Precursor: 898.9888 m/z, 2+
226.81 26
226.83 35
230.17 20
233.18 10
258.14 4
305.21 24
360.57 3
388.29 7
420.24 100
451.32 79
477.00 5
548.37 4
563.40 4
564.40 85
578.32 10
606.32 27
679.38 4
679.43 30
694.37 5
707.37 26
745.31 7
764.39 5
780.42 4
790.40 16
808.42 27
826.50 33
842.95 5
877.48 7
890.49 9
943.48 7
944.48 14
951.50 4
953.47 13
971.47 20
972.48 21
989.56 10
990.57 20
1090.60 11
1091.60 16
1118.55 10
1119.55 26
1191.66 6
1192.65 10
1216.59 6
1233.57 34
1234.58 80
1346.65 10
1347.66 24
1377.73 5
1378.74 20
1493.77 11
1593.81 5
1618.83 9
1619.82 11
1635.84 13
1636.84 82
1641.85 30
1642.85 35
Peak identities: 451.32: y1+; 564.40: y2+; 679.43: y3+; 826.50: y4+; 989.56: y5+; 1090.60: y6+; 1191.66: y7+; 1377.73: y8+; 420.24: b1+; 606.32: b2+; 707.37: b3+; 808.42: b4+; 971.47: b5+; 1118.55: b6+; 1233.57: b7+; 1346.65: b8+; 790.40: b4-H2O+; 953.47: b5-H2O+; 578.32: a2+; 780.42: a4+; 943.48: a5+; 305.21: whole tag; 972.48: b5+ 13C
Hits:
1) (tmtpro)-DWTTYFDIK(tmtpro) (0.99)
Modified residues: a TMTpro tag on the N-terminus and a TMTpro tag on K9
Formula: C73[13C]14H127N13[15N]4O23
Mass error: -0.6 ppm
Share of listed intensity explained: 51%
Cleavages seen: 8 of 8
Protein: Oxidoreductase (Bd2890, Q6MJ93)

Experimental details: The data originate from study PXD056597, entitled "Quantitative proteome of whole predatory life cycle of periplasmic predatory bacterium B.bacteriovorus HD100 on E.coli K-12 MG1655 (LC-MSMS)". The biological source of the sample is Bdellovibrio bacteriovorus HD100. The sample: strain: HD100 and K-12 MG1655; material: cell pellet; genotype: wild type; medium: Ca/HEPES buffer. Proteins were digested with trypsin. Instrument = Orbitrap Fusion Lumos.